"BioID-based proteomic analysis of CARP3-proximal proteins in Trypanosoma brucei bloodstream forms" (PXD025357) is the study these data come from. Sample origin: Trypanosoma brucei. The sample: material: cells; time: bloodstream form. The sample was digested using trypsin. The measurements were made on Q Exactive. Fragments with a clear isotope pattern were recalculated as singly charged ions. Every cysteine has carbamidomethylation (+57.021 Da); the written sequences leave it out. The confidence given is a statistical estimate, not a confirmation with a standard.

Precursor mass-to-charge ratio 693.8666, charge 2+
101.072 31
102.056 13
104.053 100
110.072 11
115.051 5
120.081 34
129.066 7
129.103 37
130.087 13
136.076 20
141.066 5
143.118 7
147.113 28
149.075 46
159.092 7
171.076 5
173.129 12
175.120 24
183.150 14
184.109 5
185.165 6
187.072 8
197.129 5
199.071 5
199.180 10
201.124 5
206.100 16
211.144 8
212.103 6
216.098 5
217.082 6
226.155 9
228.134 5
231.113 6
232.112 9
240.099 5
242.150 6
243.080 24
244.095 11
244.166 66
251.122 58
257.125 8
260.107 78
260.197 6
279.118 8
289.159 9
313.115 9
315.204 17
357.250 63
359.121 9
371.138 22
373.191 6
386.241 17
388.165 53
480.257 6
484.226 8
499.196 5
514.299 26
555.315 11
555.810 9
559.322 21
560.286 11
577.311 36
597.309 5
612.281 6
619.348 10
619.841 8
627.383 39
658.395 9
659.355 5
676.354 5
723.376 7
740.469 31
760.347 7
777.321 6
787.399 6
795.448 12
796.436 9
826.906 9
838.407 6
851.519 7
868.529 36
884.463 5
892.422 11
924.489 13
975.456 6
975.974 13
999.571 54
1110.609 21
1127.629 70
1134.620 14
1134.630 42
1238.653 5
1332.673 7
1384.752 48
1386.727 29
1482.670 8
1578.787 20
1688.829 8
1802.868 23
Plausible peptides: {"MQQMQLLQAAPK": 0.99}
Explained intensity: 49% | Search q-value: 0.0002 | Neutral mass: 1385.719 Da | Stretches of unproven order: M1-Q2
Interpreted peaks: 101.072: imm. Q, 104.053: imm. M, 129.103: y1-H2O, 130.087: y1-NH3, 147.113: y1, 226.155: y2-H2O, 232.112: a2, 242.150: QL internal, 243.080: b2-NH3, 244.166: y2, 257.125: QQ internal, 260.107: b2, 315.204: y3, 371.138: b3-NH3, 373.191: MQL internal, 386.241: y4, 388.165: b3, 514.299: y5, 555.810: y10-NH3 2+, 619.841: y11-NH3 2+, 627.383: y6, 740.469: y7, 760.347: b6, 868.529: y8, 999.571: y9, 1110.609: y10-NH3, 1127.629: y10, 1238.653: y11-NH3, 1386.727: parent